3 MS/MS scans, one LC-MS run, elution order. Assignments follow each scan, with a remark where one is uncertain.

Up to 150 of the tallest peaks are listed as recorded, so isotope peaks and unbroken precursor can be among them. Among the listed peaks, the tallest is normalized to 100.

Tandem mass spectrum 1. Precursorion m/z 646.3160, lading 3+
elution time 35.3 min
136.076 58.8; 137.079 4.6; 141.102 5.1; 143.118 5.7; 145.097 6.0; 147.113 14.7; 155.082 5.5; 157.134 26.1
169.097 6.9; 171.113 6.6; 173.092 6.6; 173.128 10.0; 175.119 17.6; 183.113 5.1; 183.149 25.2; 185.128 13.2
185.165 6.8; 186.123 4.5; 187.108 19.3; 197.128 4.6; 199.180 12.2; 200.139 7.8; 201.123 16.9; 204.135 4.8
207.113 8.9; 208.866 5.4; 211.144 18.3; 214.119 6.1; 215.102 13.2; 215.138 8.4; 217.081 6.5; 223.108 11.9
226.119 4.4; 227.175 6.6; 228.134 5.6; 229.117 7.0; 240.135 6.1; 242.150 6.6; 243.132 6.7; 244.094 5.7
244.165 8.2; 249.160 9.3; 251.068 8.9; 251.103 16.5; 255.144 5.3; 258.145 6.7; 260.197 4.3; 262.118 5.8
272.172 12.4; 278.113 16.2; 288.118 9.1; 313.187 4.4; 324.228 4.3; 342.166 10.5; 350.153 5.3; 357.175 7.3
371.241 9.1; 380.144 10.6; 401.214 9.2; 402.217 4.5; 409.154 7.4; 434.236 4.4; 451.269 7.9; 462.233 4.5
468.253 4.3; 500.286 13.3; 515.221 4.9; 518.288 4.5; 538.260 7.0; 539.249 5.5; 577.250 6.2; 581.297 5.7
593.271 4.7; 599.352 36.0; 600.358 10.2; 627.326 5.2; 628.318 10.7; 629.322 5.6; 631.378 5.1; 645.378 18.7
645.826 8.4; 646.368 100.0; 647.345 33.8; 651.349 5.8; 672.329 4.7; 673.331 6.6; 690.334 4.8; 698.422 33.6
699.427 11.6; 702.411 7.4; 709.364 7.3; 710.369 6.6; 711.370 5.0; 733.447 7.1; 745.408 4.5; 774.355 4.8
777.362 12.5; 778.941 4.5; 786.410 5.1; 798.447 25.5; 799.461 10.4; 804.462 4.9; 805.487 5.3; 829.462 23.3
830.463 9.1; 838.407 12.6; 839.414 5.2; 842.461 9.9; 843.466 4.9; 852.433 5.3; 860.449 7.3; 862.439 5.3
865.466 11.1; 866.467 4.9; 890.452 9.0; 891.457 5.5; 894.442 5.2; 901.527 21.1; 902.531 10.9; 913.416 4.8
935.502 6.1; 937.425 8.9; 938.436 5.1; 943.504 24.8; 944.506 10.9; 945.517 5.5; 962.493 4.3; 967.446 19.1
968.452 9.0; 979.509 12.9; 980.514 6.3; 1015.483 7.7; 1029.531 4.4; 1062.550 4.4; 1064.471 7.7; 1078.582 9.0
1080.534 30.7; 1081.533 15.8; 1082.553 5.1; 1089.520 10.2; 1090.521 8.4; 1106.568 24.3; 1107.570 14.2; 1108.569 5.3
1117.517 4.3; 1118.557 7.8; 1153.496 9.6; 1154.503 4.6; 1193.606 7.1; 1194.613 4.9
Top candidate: QALQDLLSEYM(ox)NHATGK via the M+2 peak (confidence 0.25)
Assigned peaks: 136.08 -> immonium Y, 137.08 -> immonium Y 13C, 147.11 -> y1, 186.12 -> y2-H2O, 187.11 -> y2-NH3, 204.14 -> y2, 313.19 -> b3, 538.26 -> b5-H2O, 539.25 -> b5-NH3, 577.25 -> y10++, 627.33 -> y6, 651.35 -> b6-H2O, 690.33 -> y12++, 774.36 -> y7, 852.43 -> b8-NH3, 937.43 -> y8, 938.44 -> y8 13C, 1153.50 -> y10, 1154.50 -> y10 13C

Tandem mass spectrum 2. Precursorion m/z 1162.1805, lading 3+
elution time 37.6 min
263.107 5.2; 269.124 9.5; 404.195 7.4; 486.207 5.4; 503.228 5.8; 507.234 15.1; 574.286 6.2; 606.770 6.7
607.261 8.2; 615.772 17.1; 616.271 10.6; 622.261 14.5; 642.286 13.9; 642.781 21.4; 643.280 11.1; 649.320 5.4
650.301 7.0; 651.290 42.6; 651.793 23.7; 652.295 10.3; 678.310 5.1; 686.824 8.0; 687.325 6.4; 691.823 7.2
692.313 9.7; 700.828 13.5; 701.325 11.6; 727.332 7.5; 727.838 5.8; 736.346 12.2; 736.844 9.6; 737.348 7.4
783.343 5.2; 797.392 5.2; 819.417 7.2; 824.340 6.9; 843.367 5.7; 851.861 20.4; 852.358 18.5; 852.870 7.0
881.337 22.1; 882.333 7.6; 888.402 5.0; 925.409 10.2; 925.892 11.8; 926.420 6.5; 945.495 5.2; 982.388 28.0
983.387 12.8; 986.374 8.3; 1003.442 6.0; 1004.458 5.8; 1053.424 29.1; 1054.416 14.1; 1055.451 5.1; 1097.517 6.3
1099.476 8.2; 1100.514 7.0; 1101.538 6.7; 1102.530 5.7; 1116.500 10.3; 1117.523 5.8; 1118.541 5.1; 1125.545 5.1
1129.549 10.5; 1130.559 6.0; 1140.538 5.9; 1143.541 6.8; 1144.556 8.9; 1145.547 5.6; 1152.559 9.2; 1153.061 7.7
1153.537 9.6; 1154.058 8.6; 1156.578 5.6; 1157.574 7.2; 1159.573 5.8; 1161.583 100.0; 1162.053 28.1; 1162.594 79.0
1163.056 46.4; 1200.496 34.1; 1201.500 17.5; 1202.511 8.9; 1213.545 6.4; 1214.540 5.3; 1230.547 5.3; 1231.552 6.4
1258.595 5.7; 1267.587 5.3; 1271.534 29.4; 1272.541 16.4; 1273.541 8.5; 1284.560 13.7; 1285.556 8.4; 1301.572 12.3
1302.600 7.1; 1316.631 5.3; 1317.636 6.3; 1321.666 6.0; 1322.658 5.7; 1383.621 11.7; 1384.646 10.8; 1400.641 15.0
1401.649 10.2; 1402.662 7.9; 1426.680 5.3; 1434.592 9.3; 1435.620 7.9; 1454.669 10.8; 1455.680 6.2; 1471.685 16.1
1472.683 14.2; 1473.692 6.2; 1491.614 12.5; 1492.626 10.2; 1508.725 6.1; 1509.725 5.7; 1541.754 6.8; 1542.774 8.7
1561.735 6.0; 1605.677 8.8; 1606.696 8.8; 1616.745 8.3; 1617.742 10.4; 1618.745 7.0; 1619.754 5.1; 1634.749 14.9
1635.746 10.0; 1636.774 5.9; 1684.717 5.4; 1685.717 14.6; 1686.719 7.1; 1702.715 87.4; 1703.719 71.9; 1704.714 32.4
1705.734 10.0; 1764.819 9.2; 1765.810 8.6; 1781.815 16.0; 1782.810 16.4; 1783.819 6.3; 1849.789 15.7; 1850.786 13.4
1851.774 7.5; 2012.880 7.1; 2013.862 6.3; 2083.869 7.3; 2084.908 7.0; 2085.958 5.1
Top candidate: QTFTGHESDINAVAYFPNGYAFATGSDDATC(cam)R via the M+1 peak (confidence 0.99)
Modifications: carbamidomethylation on C31 | Chemical formula: C151H215N41O53S | Monoisotopic mass: 3482.5110 Da | Bonds covered: 17 of 31 | Residues whose order the peaks leave open: Q1-I10, G25-D27, A29-R32
Assigned peaks: 269.12 -> internal PNG, 503.23 -> internal PNGYA, 507.23 -> y4, 606.77 -> b11-H2O++, 607.26 -> b11-NH3++, 615.77 -> b11++, 616.27 -> b11++ 13C, 622.26 -> y5, 642.29 -> b12-H2O++, 642.78 -> b12-NH3++, 643.28 -> b12-NH3++ 13C, 651.29 -> b12++, 651.79 -> b12++ 13C, 652.30 -> b12++ 13C2, 691.82 -> b13-H2O++, 692.31 -> b13-NH3++, 700.83 -> b13++, 701.33 -> b13++ 13C, 727.33 -> b14-H2O++, 727.84 -> b14-H2O++ 13C, 736.35 -> b14++, 736.84 -> b14++ 13C, 737.35 -> b14++ 13C2, 783.34 -> b7-H2O, 851.86 -> y16++, 852.36 -> y16++ 13C, 881.34 -> y8, 882.33 -> y8 13C, 925.41 -> y17++, 982.39 -> y9, 983.39 -> y9 13C, 986.37 -> b9-NH3, 1053.42 -> y10, 1099.48 -> b10-NH3, 1116.50 -> b10, 1200.50 -> y11, 1201.50 -> y11 13C, 1202.51 -> y11 13C2, 1230.55 -> b11, 1231.55 -> b11 13C, 1271.53 -> y12, 1272.54 -> y12 13C, 1273.54 -> y12 13C2, 1284.56 -> b12-NH3, 1285.56 -> b12-NH3 13C, 1301.57 -> b12, 1383.62 -> b13-NH3, 1400.64 -> b13, 1401.65 -> b13 13C, 1402.66 -> b13 13C2, 1434.59 -> y13, 1454.67 -> b14-NH3, 1455.68 -> b14-NH3 13C, 1471.69 -> b14, 1472.68 -> b14 13C, 1473.69 -> b14 13C2, 1491.61 -> y14, 1492.63 -> y14 13C, 1605.68 -> y15, 1616.75 -> b15-H2O, 1617.74 -> b15-NH3, 1618.75 -> b15-NH3 13C, 1619.75 -> b15-NH3 13C2, 1634.75 -> b15, 1635.75 -> b15 13C, 1684.72 -> y16-H2O, 1685.72 -> y16-NH3, 1686.72 -> y16-NH3 13C, 1702.72 -> y16, 1703.72 -> y16 13C, 1704.71 -> y16 13C2, 1781.82 -> b16, 1782.81 -> b16 13C, 1783.82 -> b16 13C2, 1849.79 -> y17, 1850.79 -> y17 13C, 2012.88 -> y18, 2083.87 -> y19

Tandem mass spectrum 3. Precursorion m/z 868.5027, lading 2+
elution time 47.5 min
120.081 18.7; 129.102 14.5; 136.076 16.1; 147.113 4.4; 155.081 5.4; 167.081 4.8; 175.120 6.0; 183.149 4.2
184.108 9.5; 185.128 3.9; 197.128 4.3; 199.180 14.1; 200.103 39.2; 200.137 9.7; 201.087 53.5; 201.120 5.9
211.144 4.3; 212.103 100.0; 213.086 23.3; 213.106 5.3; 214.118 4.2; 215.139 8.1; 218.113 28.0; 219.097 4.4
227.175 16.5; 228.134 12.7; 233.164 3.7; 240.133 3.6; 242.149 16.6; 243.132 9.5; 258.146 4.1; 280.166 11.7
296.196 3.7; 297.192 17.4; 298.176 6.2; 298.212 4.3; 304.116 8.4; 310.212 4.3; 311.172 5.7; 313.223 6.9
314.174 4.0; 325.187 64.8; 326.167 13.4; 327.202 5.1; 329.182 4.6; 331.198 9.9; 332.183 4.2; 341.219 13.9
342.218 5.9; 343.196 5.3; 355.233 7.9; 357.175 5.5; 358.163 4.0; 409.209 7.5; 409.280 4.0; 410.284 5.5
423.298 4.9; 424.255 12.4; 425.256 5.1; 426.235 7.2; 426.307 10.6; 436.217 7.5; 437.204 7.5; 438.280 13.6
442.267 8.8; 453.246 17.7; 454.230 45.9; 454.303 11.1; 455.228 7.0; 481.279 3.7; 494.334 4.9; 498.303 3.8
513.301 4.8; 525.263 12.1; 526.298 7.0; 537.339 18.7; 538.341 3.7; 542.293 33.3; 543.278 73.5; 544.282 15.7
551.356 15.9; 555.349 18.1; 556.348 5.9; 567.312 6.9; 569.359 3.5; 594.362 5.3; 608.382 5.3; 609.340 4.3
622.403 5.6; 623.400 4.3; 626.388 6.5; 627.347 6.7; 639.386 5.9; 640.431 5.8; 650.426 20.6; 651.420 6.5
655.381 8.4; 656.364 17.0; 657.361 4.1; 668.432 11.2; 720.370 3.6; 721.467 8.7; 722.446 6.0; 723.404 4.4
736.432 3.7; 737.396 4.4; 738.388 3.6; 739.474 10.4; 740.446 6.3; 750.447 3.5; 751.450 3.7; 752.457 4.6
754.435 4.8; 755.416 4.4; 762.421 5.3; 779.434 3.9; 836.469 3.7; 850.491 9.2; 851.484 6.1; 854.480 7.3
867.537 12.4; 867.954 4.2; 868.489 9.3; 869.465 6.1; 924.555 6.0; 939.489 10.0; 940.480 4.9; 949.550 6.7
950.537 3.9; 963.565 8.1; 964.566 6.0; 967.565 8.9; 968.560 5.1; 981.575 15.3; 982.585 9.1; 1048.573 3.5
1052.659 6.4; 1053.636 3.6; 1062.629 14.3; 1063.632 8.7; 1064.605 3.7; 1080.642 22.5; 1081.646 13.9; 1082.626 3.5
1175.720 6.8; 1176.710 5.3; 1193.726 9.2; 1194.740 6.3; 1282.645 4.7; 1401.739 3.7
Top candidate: LLAGVTIAQGGVLPN(deam)IQA (confidence 0.98)
Modifications: deamidation on N15 | Chemical formula: C78H134N20O24 | Monoisotopic mass: 1734.9880 Da | Bonds covered: 13 of 17 | Residues whose order the peaks leave open: Q9-G10, P14-N15, Q17-A18
Assigned peaks: 199.18 -> a2, 200.10 -> y2-H2O, 201.09 -> y2-NH3, 214.12 -> internal GGV, 218.11 -> y2, 227.18 -> b2, 228.13 -> internal AGV, 240.13 -> internal GVT-H2O, 242.15 -> internal LAG, 258.15 -> internal GVT, 298.21 -> b3, 310.21 -> internal VLP, 314.17 -> y3-NH3, 327.20 -> internal GGVL, 329.18 -> internal AGVT, 331.20 -> y3, 341.22 -> internal LAGV, 342.22 -> internal LAGV 13C, 355.23 -> b4, 357.18 -> internal N(deam)IQ, 426.31 -> a5, 454.23 -> internal PN(deam)IQ, 454.30 -> b5, 537.34 -> b6-H2O, 538.34 -> b6-H2O 13C, 543.28 -> y5, 544.28 -> y5 13C, 555.35 -> b6, 556.35 -> b6 13C, 650.43 -> b7-H2O, 656.36 -> y6, 668.43 -> b7, 721.47 -> b8-H2O, 739.47 -> b8, 850.49 -> b9-NH3, 924.56 -> b10, 963.57 -> b11-H2O, 964.57 -> b11-H2O 13C, 981.58 -> b11, 982.59 -> b11 13C, 1062.63 -> b12-H2O, 1063.63 -> b12-H2O 13C, 1080.64 -> b12, 1081.65 -> b12 13C, 1175.72 -> b13-H2O, 1193.73 -> b13, 1194.74 -> b13 13C

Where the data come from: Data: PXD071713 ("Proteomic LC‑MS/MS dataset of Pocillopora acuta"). Taxonomy: Pocillopora acuta. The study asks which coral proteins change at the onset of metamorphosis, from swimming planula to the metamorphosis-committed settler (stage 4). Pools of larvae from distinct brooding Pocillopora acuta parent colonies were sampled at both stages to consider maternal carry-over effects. Conditions of this sample: material: whole larvae (pool of 10); time: planula larva. For digestion, trypsin was used. MS instrument: Q Exactive HF | fragmentation: HCD.